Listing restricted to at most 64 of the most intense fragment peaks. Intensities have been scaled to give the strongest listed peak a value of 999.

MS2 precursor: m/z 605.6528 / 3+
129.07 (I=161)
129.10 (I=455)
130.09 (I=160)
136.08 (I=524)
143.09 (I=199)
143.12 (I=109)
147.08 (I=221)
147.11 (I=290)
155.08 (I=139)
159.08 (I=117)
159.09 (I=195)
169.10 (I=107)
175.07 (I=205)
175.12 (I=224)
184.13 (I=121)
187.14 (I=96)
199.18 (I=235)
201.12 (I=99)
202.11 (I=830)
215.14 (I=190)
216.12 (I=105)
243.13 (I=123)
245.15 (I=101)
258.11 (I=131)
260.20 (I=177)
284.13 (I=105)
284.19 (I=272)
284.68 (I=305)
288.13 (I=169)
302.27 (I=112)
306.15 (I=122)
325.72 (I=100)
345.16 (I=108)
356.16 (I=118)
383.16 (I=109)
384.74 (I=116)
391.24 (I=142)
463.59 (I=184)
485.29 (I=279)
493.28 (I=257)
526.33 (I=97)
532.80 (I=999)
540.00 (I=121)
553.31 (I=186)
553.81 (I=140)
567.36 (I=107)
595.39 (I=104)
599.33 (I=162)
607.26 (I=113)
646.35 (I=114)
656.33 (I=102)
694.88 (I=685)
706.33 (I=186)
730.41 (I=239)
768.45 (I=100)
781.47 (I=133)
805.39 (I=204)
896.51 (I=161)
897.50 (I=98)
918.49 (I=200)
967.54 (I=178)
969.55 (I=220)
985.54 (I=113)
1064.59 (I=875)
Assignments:
y(1) +K: 147.11
y(2) +L: 260.20
y(5) +HVV: 595.39
y(6) +W: 781.47
y(6)²⁺: 391.24
y(7) +D: 896.51
y(8) +A: 967.54
y(9) +P: 1064.59
y(9)²⁺: 532.80
b(2) +SS: 175.07
y(1)-H2O: 129.10
y(1)-NH3: 130.09
b(3)-H2O: 258.11
a(2): 147.08
int. PAD: 284.13
int. TGF-H2O: 288.13
int. TGF: 306.15
int. PADWH: 607.26
int. PADWHV: 706.33
Imm-W: 159.09
Plausible peptides:
* SSTGFTGLPADWHVVLK | 0.99
Modifications: none | Molecular formula: C84H127N21O24 | Calculated mass: 1813.9363 Da | Protein's organism: Ectocarpus siliculosus | Order not shown by the fragments: T3-L8, H13-V15

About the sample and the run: Sample from Ectocarpus siliculosus. Sample details: strain: Ec32; material: histones from isolated nuclei; extract: acid-extracted histones, SDS-PAGE gel band, protease digest. The protease here was trypsin. Peptides were fragmented with HCD and the spectra were recorded on Q Exactive HF-X.